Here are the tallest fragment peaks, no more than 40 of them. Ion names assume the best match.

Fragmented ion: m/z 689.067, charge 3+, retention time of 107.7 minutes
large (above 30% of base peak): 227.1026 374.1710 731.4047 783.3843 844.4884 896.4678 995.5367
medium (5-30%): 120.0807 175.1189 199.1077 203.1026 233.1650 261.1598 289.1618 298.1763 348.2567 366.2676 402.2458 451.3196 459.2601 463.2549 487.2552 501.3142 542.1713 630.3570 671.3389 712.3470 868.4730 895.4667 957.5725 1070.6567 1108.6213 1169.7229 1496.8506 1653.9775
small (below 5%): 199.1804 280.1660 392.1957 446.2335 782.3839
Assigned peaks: 175.1189 = y(1)+; 289.1618 = y(2)+; 402.2458 = y(3)+; 501.3142 = y(4)+; 630.3570 = y(5)+; 712.3470 = b(3)+; 731.4047 = y(6)+; 783.3843 = b(4)+; 844.4884 = y(7)+; 868.4730 = a(5)+; 896.4678 = b(5)+; 957.5725 = y(8)+; 995.5367 = b(6)+; 1070.6567 = y(9)+; 1108.6213 = b(7)+; 1169.7229 = y(10)+
Peptide matches: {"(+304.21)-YEDALVLLLTEVLNR": "almost certain, 99%"}
Calculated monoisotopic mass: 2064.1791 Da
From protein: Exportin-6 (Xpo6, A6I931)
Species: Rattus norvegicus
Order not shown by the fragments: Y1-D3

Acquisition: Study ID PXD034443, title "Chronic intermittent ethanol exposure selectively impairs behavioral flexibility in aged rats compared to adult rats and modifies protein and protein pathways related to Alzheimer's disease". The material is from Rattus norvegicus. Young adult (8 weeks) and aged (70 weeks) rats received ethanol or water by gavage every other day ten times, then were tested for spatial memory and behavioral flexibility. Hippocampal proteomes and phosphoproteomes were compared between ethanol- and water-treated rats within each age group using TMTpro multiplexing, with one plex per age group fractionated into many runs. Experimental condition: material: hippocampus; time: young adult (8 weeks old at start); tmt mix: ethanol gavage and water gavage rats; fraction: 14. The proteins had been digested by trypsin. The mass spectrometer used for acquisition was Q Exactive HF.